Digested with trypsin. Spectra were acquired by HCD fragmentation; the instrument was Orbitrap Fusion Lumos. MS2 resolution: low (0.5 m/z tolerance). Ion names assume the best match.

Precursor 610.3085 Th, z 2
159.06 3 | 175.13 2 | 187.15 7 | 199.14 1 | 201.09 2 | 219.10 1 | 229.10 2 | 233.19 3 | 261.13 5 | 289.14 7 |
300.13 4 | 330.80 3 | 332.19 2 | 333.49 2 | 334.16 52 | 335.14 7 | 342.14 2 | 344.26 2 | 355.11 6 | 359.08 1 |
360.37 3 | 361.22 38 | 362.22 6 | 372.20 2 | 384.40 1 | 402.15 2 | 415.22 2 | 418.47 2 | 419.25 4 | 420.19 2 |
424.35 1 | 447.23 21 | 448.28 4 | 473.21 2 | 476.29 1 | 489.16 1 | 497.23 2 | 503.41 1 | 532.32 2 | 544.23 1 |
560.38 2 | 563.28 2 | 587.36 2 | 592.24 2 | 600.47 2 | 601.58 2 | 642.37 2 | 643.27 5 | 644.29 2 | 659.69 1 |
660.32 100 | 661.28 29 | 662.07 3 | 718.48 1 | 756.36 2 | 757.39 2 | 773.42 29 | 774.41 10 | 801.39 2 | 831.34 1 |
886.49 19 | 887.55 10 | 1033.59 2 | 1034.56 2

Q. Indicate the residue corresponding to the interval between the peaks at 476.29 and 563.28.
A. Spacing 86.99 -> serine (S), residue mass 87.03.

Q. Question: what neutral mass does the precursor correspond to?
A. Taking the proton mass 1.00728 off the m/z and then multiplying by 2 gives 1218.602 Da.

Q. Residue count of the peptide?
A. Its length is 10 residues.

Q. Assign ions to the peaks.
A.
175.13	y1
187.15	b2
330.80	y5^2+
334.16	b3
344.26	y2-NH3
361.22	y2
362.22	y2 13C
419.25	a4
447.23	b4
448.28	b4 13C
476.29	y3
563.28	y4
642.37	y5-H2O
643.27	y5-NH3
644.29	y5-NH3 13C
660.32	y5
661.28	y5 13C
773.42	y6
774.41	y6 13C
886.49	y7
887.55	y7 13C
1033.59	y8

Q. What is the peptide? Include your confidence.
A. DAFLIPSDWR
Assignment confidence: secure
Lower-ranked matches: n/a

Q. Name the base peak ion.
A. The peak at m/z 660.32 comes from y5, that is, the last 5 residues (PSDWR), charge 1+.

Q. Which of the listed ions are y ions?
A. y1, y2, y3, y4, y5, y6, y7 and y8.

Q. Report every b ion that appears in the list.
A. b2, b3 and b4.

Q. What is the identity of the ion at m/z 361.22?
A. Peak m/z 361.22 -> y2: the last 2 residues (WR), charge 1+.